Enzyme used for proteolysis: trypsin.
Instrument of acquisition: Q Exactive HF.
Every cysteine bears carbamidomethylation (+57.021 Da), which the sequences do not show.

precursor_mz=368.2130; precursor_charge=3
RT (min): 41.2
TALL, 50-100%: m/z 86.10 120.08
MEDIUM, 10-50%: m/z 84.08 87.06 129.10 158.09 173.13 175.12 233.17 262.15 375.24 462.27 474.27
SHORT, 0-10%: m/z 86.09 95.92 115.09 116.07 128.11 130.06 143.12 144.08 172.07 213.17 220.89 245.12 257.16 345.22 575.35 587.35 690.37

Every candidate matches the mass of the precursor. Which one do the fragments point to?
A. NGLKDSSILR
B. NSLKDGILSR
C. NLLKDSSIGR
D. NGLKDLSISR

Answer D: NGLKDLSISR. Tally of matched b and y ions: 4 for A, 3 for B, 2 for C and 7 for D.

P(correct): 0.99
Marked peaks:
mz,ion
175.12,y1 +R
262.15,y2 +S
375.24,y3 +I
462.27,y4 +S
575.35,y5 +L
690.37,y6 +D
172.07,b2 +NG
158.09,y1-NH3
245.12,y2-NH3
87.06,a1
144.08,a2
257.16,a3
84.08,imm K-NH3
86.10,imm L/I